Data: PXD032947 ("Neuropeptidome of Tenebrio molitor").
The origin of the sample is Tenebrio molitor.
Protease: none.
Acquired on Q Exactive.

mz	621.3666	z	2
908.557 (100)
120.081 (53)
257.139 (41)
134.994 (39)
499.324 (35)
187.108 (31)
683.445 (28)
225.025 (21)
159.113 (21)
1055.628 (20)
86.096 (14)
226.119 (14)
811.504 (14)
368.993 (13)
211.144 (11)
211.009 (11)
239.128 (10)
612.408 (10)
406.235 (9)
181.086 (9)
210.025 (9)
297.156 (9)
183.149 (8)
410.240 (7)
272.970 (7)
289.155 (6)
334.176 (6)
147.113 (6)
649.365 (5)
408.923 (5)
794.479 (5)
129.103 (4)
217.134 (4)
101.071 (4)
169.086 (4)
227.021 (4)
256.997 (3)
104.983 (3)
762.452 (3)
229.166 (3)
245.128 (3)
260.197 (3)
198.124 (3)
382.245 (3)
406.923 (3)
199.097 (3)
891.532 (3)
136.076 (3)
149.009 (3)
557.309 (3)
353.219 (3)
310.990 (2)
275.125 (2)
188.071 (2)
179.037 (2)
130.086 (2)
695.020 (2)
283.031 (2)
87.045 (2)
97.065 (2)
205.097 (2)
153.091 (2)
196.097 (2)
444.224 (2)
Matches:
- SVFPQAIPAALK (very high)
Formula: C59H96N14O15
Theoretical neutral mass: 1240.7180 Da
Bonds covered: 8 of 11
Protein's organism: Tenebrio molitor
Ions assigned: 86.096 -> imm. L/I; 101.071 -> imm. Q; 120.081 -> imm. F; 129.103 -> y1-H2O; 130.086 -> y1-NH3; 147.113 -> y1; 159.113 -> a2; 183.149 -> IP-CO internal; 187.108 -> b2; 198.124 -> PQ-CO internal; 211.144 -> IP internal; 217.134 -> FP-CO internal; 226.119 -> PQ internal; 245.128 -> FP internal; 260.197 -> y2; 297.156 -> PQA internal; 334.176 -> b3; 353.219 -> AIPA internal; 410.240 -> PQAI internal; 444.224 -> FPQA internal; 499.324 -> y5; 612.408 -> y6; 683.445 -> y7; 794.479 -> y8-NH3; 811.504 -> y8; 891.532 -> y9-NH3; 908.557 -> y9; 1055.628 -> y10